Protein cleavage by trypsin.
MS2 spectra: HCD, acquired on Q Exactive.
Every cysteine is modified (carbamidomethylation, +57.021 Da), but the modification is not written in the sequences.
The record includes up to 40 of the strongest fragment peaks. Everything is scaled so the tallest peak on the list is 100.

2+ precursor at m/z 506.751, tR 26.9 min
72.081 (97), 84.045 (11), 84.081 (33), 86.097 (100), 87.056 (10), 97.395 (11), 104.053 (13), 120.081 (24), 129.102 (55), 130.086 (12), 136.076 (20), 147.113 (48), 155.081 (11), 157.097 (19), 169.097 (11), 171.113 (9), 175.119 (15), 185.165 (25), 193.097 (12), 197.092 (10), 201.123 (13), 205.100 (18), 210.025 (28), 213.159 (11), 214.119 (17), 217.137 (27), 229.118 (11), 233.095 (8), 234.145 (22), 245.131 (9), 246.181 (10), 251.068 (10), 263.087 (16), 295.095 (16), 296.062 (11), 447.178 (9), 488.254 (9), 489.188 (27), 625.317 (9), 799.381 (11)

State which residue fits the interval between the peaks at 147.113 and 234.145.
Peak-to-peak difference 87.032; matches serine (S), residue mass 87.032.

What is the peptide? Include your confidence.
VNSSIYDSK
Conf.: 0.98

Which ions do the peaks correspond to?
ion	m/z
Imm-V	72.08
Imm-K-NH3	84.08
Imm-L/I	86.10
Imm-N	87.06
y1-H2O	129.10
y1-NH3	130.09
Imm-Y	136.08
y1	147.11
b2-NH3	197.09
internal SI	201.12
b2	214.12
y2	234.15
y5	625.32
y7	799.38

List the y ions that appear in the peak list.
y1, y2, y5 and y7.

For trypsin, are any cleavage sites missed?
No missed sites.

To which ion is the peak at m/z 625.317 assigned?
Assignment for m/z 625.317: y5, i.e. the last 5 residues (IYDSK), charge 1+.

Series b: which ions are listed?
b2.